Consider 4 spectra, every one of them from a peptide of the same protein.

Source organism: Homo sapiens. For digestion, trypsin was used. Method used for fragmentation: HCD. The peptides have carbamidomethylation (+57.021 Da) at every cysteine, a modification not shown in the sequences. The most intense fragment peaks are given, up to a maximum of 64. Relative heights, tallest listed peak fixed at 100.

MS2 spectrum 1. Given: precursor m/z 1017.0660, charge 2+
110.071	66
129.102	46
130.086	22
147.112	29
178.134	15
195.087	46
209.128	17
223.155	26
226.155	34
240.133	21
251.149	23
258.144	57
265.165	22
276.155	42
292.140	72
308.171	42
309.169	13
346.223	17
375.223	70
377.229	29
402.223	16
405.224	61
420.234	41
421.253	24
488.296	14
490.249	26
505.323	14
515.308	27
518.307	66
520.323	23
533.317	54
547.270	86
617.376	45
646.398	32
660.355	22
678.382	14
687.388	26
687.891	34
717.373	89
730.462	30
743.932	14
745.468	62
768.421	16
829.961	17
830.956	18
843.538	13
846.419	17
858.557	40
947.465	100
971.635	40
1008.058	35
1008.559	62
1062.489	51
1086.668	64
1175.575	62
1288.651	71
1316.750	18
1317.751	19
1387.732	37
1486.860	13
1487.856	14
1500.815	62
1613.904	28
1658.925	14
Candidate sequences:
* KPGHILVLLDTEGLGDVEK (confident)
Peak labels:
110.071	66	immonium H
129.102	46	y1-H2O
130.086	22	y1-NH3
147.112	29	y1
178.134	15	n/a
195.087	46	GH internal
209.128	17	b2-NH3
223.155	26	HI-CO internal
226.155	34	b2
240.133	21	n/a
251.149	23	HI internal
258.144	57	y2-H2O
265.165	22	b3-H2O
276.155	42	y2
292.140	72	PGH internal
308.171	42	GHI internal
309.169	13	n/a
346.223	17	n/a
375.223	70	y3
377.229	29	n/a
402.223	16	b4-H2O
405.224	61	PGHI internal
420.234	41	b4
421.253	24	GHIL internal
488.296	14	n/a
490.249	26	y4
505.323	14	a5
515.308	27	b5-H2O
518.307	66	PGHIL internal
520.323	23	n/a
533.317	54	b5
547.270	86	y5
617.376	45	PGHILV internal
646.398	32	b6
660.355	22	y6
678.382	14	b13-H2O^2+
687.388	26	b13^2+
687.891	34	b13^2+ isotope
717.373	89	y7
730.462	30	n/a
743.932	14	b14^2+
745.468	62	b7
768.421	16	n/a
829.961	17	b16^2+
830.956	18	n/a
843.538	13	n/a
846.419	17	y8
858.557	40	b8
947.465	100	y9
971.635	40	b9
1008.058	35	p-H2O^2+
1008.559	62	p-NH3^2+
1062.489	51	y10
1086.668	64	b10
1175.575	62	y11
1288.651	71	y12
1316.750	18	b12
1317.751	19	b12 isotope
1387.732	37	y13
1486.860	13	b14
1487.856	14	b14 isotope
1500.815	62	y14
1613.904	28	y15
1658.925	14	n/a

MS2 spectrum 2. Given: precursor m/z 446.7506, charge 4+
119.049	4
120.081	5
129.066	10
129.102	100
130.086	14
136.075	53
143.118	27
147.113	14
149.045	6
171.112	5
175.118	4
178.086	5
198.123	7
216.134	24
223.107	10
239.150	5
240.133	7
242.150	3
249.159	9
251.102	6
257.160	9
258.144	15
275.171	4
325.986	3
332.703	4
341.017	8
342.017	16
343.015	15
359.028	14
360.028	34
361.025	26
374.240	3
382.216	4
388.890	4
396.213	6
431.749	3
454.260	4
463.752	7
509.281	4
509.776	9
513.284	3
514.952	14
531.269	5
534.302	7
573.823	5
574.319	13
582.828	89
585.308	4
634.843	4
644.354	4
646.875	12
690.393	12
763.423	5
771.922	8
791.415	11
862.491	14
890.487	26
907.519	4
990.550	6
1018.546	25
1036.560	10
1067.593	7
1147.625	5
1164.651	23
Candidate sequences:
* AGIYSKPGGYRLFVQK (confident)
Peak labels:
119.049	4	n/a
120.081	5	immonium F
129.066	10	b2
129.102	100	y1-H2O
130.086	14	y1-NH3
136.075	53	immonium Y
143.118	27	n/a
147.113	14	y1
149.045	6	n/a
171.112	5	n/a
175.118	4	n/a
178.086	5	n/a
198.123	7	n/a
216.134	24	n/a
223.107	10	n/a
239.150	5	n/a
240.133	7	n/a
242.150	3	b3
249.159	9	n/a
251.102	6	n/a
257.160	9	y2-H2O
258.144	15	y2-NH3
275.171	4	y2
325.986	3	n/a
332.703	4	n/a
341.017	8	n/a
342.017	16	n/a
343.015	15	n/a
359.028	14	n/a
360.028	34	n/a
361.025	26	n/a
374.240	3	y3
382.216	4	n/a
388.890	4	y10^3+
396.213	6	n/a
431.749	3	n/a
454.260	4	n/a
463.752	7	n/a
509.281	4	n/a
509.776	9	n/a
513.284	3	n/a
514.952	14	y13^3+
531.269	5	PGGYR internal
534.302	7	y9^2+
573.823	5	n/a
574.319	13	y10-NH3^2+
582.828	89	y10^2+
585.308	4	n/a
634.843	4	n/a
644.354	4	PGGYRL internal
646.875	12	y11^2+
690.393	12	y12^2+
763.423	5	n/a
771.922	8	y13^2+
791.415	11	n/a
862.491	14	n/a
890.487	26	n/a
907.519	4	n/a
990.550	6	n/a
1018.546	25	n/a
1036.560	10	n/a
1067.593	7	y9
1147.625	5	y10-NH3
1164.651	23	y10

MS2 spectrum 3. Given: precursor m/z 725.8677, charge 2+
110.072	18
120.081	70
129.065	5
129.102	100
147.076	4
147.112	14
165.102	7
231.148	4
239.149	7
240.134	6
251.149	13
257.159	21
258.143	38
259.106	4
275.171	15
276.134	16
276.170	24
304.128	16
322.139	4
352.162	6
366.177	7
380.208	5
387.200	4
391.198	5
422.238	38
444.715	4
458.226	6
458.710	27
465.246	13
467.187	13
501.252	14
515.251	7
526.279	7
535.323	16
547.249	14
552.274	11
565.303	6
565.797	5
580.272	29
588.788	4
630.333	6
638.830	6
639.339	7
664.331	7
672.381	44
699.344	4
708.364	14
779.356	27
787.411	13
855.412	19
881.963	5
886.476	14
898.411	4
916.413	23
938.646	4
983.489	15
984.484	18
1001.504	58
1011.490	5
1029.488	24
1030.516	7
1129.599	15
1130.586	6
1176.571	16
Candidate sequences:
* SSFKDVDHLFQK (confident)
Peak labels:
110.072	18	immonium H
120.081	70	immonium F
129.065	5	n/a
129.102	100	y1-H2O
147.076	4	a2
147.112	14	y1
165.102	7	n/a
231.148	4	n/a
239.149	7	n/a
240.134	6	n/a
251.149	13	HL internal
257.159	21	y2-H2O
258.143	38	y2-NH3
259.106	4	n/a
275.171	15	y2
276.134	16	FQ internal
276.170	24	FK internal
304.128	16	b3-H2O
322.139	4	b3
352.162	6	VDH internal
366.177	7	DHL internal
380.208	5	n/a
387.200	4	n/a
391.198	5	FKD internal
422.238	38	y3
444.715	4	n/a
458.226	6	KDVD internal
458.710	27	b8^2+
465.246	13	VDHL internal
467.187	13	DVDH internal
501.252	14	y8^2+
515.251	7	b9^2+
526.279	7	HLFQ internal
535.323	16	y4
547.249	14	b5-H2O
552.274	11	n/a
565.303	6	y9^2+
565.797	5	n/a
580.272	29	b10-NH3^2+
588.788	4	b10^2+
630.333	6	n/a
638.830	6	y10^2+
639.339	7	n/a
664.331	7	b6
672.381	44	y5
699.344	4	n/a
708.364	14	n/a
779.356	27	b7
787.411	13	y6
855.412	19	n/a
881.963	5	n/a
886.476	14	y7
898.411	4	b8-H2O
916.413	23	b8
938.646	4	n/a
983.489	15	y8-H2O
984.484	18	y8-NH3
1001.504	58	y8
1011.490	5	b9-H2O
1029.488	24	b9
1030.516	7	n/a
1129.599	15	y9
1130.586	6	n/a
1176.571	16	b10

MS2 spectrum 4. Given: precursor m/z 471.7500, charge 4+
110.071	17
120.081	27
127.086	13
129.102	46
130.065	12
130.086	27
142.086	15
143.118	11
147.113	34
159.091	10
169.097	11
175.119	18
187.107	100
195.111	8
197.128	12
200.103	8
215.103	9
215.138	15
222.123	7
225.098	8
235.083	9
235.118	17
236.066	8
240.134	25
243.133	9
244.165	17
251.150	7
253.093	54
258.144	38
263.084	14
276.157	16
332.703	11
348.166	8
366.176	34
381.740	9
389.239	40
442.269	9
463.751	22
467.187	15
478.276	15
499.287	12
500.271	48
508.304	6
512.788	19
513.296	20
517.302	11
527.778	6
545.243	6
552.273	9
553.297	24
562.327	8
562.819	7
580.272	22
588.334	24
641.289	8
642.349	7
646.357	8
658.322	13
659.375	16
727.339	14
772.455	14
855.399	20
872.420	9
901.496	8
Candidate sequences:
* DVDHLFQKELAAQLEK (confident)
Peak labels:
110.071	17	immonium H
120.081	27	immonium F
127.086	13	n/a
129.102	46	y1-H2O
130.065	12	n/a
130.086	27	y1-NH3
142.086	15	n/a
143.118	11	n/a
147.113	34	y1
159.091	10	n/a
169.097	11	n/a
175.119	18	n/a
187.107	100	a2
195.111	8	n/a
197.128	12	n/a
200.103	8	AQ internal
215.103	9	b2
215.138	15	EL-CO internal
222.123	7	n/a
225.098	8	DH-CO internal
235.083	9	n/a
235.118	17	n/a
236.066	8	n/a
240.134	25	n/a
243.133	9	EL internal
244.165	17	n/a
251.150	7	HL internal
253.093	54	DH internal
258.144	38	y2-H2O
263.084	14	n/a
276.157	16	y2
332.703	11	n/a
348.166	8	n/a
366.176	34	DHL internal
381.740	9	n/a
389.239	40	y3
442.269	9	n/a
463.751	22	n/a
467.187	15	b4
478.276	15	n/a
499.287	12	y4-H2O
500.271	48	y4-NH3
508.304	6	n/a
512.788	19	n/a
513.296	20	n/a
517.302	11	y4
527.778	6	n/a
545.243	6	n/a
552.273	9	n/a
553.297	24	n/a
562.327	8	n/a
562.819	7	n/a
580.272	22	b5
588.334	24	y5
641.289	8	n/a
642.349	7	y6-NH3
646.357	8	n/a
658.322	13	n/a
659.375	16	y6
727.339	14	b6
772.455	14	y7
855.399	20	b7
872.420	9	n/a
901.496	8	y8

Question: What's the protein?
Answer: Guanylate-binding protein 1 (GBP1, P32455).

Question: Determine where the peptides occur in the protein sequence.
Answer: KPGHILVLLDTEGLGDVEK (88-106), SSFKDVDHLFQK (371-382), DVDHLFQKELAAQLEK (375-390), AGIYSKPGGYRLFVQK (424-439).

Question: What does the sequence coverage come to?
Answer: The sequence coverage is 55 of 592 residues, equal to 9%.